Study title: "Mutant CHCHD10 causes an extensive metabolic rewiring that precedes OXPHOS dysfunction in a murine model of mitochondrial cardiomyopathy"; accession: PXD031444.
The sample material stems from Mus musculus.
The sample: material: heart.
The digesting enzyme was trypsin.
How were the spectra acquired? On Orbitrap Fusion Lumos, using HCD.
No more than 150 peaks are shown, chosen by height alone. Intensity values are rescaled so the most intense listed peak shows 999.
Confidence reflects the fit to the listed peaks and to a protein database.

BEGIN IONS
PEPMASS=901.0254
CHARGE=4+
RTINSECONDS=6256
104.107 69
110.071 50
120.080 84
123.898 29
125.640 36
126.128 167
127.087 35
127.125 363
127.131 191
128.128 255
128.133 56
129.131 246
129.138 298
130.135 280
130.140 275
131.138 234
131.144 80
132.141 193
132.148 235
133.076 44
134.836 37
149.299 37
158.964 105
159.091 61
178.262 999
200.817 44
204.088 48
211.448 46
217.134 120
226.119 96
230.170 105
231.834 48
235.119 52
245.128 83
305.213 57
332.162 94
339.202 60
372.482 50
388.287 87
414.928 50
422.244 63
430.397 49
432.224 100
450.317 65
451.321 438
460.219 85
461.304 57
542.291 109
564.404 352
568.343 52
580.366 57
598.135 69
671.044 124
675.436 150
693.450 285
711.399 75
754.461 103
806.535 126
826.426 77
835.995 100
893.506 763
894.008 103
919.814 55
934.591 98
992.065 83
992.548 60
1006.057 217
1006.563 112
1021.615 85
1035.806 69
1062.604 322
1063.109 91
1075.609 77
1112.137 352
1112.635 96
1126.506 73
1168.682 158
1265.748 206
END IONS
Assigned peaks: 451.321 [y1]; 564.404 [y2]; 693.450 [y3]; 806.535 [y4]; 934.591 [y6]; 1021.615 [y7]; 1168.682 [y8]; 1265.748 [y9]; 675.436 [b3]; 1075.609 [b6]; 754.461 [b7(2+)]; 835.995 [b8(2+)]; 893.506 [b9(2+)]; 1006.057 [b12(2+)]; 671.044 [b12(3+)]; 1062.604 [b13(2+)]; 1112.137 [b14(2+)]; 217.134 [int(PF-28)]; 226.119 [int(PGA)]; 245.128 [int(PF)]; 332.162 [int(PFS)]; 339.202 [int(PGAL)]; 460.219 [int(PFSGA)]; 711.399 [int(DK(tmtpro)Y)]; 826.426 [int(DK(tmtpro)YD)]; 120.080 [imm(F)]; 159.091 [imm(W)]; 305.213 [tag ion]; 126.128 [reporter ion]; 127.125 [reporter ion]; 127.131 [reporter ion]; 128.128 [reporter ion]; 128.133 [reporter ion]; 129.131 [reporter ion]; 129.138 [reporter ion]; 130.135 [reporter ion]; 130.140 [reporter ion]; 131.138 [reporter ion]; 131.144 [reporter ion]; 132.141 [reporter ion]; 132.148 [reporter ion]; 894.008 [b9(2+) isotope]; 1006.563 [b12(2+) isotope]; 1063.109 [b13(2+) isotope]; 1112.635 [b14(2+) isotope]
ID: IK(tmtpro)EWVDK(tmtpro)YDPGALVIPFSGALELK(tmtpro)
Estimated probability: 99%
Calculated mass: 3600.0789 Da | Precursor mass error: -1.8 ppm | Intensity explained: 73% | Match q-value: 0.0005 | Protein match: Obg-like ATPase 1 (Ola1, Q9CZ30) | Organism: Mus musculus